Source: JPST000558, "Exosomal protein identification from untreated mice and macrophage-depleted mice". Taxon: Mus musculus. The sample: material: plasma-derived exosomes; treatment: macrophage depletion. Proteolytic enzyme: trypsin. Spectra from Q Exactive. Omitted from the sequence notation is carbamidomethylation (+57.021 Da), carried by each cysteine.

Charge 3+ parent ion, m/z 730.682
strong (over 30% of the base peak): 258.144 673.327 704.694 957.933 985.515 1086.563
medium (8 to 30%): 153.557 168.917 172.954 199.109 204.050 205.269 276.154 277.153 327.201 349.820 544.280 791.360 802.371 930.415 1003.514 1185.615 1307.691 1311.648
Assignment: RSSNLDEQQELVERDDEK
Estimated confidence: 0.90
Modifications: none | Chemical formula: C87H144N28O38 | Bond coverage: 6 of 17 | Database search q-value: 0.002 | Stretches of unproven order: R1-D6, Q9-E10, L11-V12, E13-D16, E17-K18
Annotated peaks:
y2: 276.154
y6: 791.360
y8: 1003.514
b6: 673.327
b7: 802.371
b8: 930.415
b16++: 957.933
y2-H2O: 258.144